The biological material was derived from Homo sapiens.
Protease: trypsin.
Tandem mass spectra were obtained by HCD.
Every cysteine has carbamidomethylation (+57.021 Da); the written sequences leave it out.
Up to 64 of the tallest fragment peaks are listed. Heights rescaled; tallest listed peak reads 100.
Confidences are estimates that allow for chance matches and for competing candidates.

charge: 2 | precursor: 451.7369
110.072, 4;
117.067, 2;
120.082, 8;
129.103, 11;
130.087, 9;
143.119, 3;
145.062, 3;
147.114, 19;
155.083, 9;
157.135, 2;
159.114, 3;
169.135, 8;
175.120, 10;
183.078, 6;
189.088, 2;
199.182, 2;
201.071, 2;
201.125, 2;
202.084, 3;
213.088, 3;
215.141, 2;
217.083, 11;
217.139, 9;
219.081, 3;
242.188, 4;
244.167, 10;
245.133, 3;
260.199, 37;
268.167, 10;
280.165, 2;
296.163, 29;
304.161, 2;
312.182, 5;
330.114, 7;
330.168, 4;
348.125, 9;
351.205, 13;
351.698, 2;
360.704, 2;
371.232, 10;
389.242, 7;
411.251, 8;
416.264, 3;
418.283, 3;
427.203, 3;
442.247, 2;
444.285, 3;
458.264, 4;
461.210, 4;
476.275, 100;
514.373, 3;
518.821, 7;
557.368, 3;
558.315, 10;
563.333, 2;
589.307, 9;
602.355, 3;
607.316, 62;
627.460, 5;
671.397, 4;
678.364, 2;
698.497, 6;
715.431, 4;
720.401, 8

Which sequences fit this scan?
(pyro)-QALMSELK (99%)

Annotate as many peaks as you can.
* 129.103 = y_1-H2O
* 130.087 = y_1-NH3
* 147.114 = y_1
* 155.083 = a_2
* 183.078 = b_2
* 189.088 = int. SE-CO
* 201.071 = int. MS-H2O
* 217.083 = int. SE
* 217.139 = int. LM-CO
* 219.081 = int. MS
* 242.188 = y_2-H2O
* 245.133 = int. LM
* 260.199 = y_2
* 268.167 = a_3
* 296.163 = b_3
* 304.161 = y_5(2+)
* 330.114 = int. MSE-H2O
* 330.168 = int. SEL
* 348.125 = int. MSE
* 351.698 = y_6-H2O(2+)
* 360.704 = y_6(2+)
* 371.232 = y_3-H2O
* 389.242 = y_3
* 427.203 = b_4
* 458.264 = y_4-H2O
* 461.210 = int. LMSE
* 476.275 = y_4
* 589.307 = y_5-H2O
* 607.316 = y_5
* 720.401 = y_6

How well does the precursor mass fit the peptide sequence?
The error is +1.5 ppm, given a calculated m/z of 451.7362.

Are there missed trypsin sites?
Count: 0.

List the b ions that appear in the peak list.
b2, b3 and b4.

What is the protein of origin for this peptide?
Platelet-derived growth factor receptor alpha (PDGFRA, P16234), residues 639 to 646 (not unique: other genes encoding it, 1).